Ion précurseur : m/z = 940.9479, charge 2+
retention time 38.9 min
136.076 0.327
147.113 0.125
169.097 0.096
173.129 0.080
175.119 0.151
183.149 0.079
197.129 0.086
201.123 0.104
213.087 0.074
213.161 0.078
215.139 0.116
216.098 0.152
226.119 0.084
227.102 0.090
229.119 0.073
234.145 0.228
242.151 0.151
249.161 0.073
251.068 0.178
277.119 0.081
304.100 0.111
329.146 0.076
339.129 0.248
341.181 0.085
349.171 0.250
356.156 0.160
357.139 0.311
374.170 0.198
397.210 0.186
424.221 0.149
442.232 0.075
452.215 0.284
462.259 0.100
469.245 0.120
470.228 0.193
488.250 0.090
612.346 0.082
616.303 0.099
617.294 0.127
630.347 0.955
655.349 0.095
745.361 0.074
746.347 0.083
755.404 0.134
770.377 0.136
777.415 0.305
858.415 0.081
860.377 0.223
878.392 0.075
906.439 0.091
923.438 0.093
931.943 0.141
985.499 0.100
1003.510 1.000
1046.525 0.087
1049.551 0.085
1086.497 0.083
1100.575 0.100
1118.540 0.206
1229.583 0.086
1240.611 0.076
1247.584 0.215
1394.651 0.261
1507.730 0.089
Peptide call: QSGTLFEDPEFPAIDSK (confidence 0.99)
Mods: none; Molecular formula: C84H125N19O30; Explained intensity: 65%; Backbone bonds with an ion: 12 of 16; Neutral mass: 1879.881 Da; Stretches of unproven order: Q1-S2, G3-T4, P9-E10, P12-A13
Fragment assignments: 147.113 [y1+]; 169.097 [int. PA]; 197.129 [int. TL-H2O]; 201.123 [int. ID-CO]; 213.087 [int. DP]; 215.139 [int. TL]; 216.098 [b2+]; 227.102 [int. PE]; 229.119 [int. ID]; 234.145 [y2+]; 277.119 [int. FE]; 349.171 [y3+]; 356.156 [b4-H2O+]; 357.139 [b4-NH3+]; 374.170 [b4+]; 397.210 [int. PAID]; 462.259 [y4+]; 469.245 [b5-H2O+]; 470.228 [b5-NH3+]; 617.294 [b6-NH3+]; 630.347 [y6+]; 655.349 [int. PEFPAI]; 745.361 [b7-H2O+]; 777.415 [y7+]; 860.377 [b8-H2O+]; 878.392 [b8+]; 931.943 [p-H2O++]; 985.499 [y9-H2O+]; 1003.510 [y9+]; 1118.540 [y10+]; 1229.583 [y11-H2O+]; 1247.584 [y11+]; 1394.651 [y12+]; 1507.730 [y13+]

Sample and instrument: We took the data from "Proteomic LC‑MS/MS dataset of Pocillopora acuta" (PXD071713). Taxonomy: Pocillopora acuta. Recorded for this sample: material: whole larvae (pool of 10); time: planula larva. Cleaved with trypsin. Acquisition details: instrument Q Exactive HF, fragmentation HCD.